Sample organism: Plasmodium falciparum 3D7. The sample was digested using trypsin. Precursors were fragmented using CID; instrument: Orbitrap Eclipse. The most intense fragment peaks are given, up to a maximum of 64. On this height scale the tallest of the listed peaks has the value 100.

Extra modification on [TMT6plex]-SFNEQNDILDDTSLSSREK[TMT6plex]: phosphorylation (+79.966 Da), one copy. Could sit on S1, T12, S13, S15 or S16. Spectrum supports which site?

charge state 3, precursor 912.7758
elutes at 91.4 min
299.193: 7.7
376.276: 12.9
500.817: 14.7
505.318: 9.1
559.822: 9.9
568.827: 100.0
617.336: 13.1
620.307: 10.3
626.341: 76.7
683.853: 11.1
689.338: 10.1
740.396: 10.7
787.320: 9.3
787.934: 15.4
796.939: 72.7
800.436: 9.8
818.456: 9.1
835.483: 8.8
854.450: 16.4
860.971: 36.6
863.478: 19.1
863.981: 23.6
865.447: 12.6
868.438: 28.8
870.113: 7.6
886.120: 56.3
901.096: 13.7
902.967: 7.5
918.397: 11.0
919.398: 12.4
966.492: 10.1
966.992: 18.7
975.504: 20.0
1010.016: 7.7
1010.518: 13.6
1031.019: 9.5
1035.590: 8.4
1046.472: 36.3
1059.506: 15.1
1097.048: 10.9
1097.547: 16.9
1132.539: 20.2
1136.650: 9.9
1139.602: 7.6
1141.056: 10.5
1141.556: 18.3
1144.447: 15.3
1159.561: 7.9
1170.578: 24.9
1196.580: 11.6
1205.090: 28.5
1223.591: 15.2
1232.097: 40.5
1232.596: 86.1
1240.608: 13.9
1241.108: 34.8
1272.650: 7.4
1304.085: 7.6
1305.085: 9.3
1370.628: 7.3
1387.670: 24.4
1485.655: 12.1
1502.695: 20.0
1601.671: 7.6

Localized to S1: [TMT6plex]-S[Phospho]FNEQNDILDDTSLSSREK[TMT6plex]. Modification at S1 explains y8²⁺ at 568.827, y9²⁺ at 626.341 and y12²⁺ at 796.939; modification at T12 does not. Supporting ion data: y8²⁺ at 568.827, y9²⁺ at 626.341 and y12²⁺ at 796.939. Fit: S1, not S13. The fragment evidence, y8²⁺ at 568.827, y9²⁺ at 626.341 and y12²⁺ at 796.939, agrees with S1 but not with S15.

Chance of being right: 0.99
Marked peaks: 376.276 y1, 505.318 y2, 835.483 y5, 1035.590 y7, 1136.650 y8, 568.827 y8²⁺, 626.341 y9²⁺, 683.853 y10²⁺, 740.396 y11²⁺, 796.939 y12²⁺, 854.450 y13²⁺, 975.504 y15²⁺, 1097.048 y17²⁺, 1170.578 y18²⁺, 787.320 b4, 1144.447 b7, 1370.628 b9, 1485.655 b10, 818.456 y5-NH3, 559.822 y8-H2O²⁺, 617.336 y9-H2O²⁺, 787.934 y12-H2O²⁺, 902.967 y14-NH3²⁺, 966.492 y15-H2O²⁺, 966.992 y15-NH3²⁺, 1031.019 y16-H2O²⁺, 1046.472 b7-H3PO4, 1159.561 b8-H3PO4, 1272.650 b9-H3PO4, 1387.670 b10-H3PO4, 1502.695 b11-H3PO4, 1097.547 y17²⁺ isotope